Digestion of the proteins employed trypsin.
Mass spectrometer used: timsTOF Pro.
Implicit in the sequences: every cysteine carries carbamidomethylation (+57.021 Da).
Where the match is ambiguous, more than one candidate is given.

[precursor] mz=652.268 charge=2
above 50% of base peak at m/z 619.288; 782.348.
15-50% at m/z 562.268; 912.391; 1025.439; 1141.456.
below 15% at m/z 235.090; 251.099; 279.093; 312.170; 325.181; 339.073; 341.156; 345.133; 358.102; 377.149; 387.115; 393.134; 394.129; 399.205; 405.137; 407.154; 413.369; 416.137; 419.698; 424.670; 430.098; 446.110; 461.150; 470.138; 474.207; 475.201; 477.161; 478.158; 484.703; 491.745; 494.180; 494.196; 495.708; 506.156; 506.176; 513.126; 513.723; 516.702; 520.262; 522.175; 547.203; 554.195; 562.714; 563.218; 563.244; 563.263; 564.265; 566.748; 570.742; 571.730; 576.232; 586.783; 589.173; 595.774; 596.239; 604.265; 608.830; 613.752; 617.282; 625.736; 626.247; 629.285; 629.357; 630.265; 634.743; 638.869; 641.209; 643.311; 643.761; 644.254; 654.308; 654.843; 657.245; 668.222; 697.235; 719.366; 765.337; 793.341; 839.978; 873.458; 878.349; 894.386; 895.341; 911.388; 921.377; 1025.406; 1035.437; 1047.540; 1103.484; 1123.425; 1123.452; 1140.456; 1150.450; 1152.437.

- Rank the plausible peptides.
  YDNEYGYSHR
Reliability: 99%
Runners-up: none close

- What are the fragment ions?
  a2 (251.099), b2 (279.093), y2 (312.170), b3 (393.134), y3 (399.205), internal-NEY (407.154), a4 (494.180), b4 (522.175), y4 (562.268), y5 (619.288), y6 (782.348), y7 (911.388), y8 (1025.439), y9-NH3 (1123.425), y9 (1140.456), y9 isotope (1141.456)

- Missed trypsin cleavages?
  No missed sites.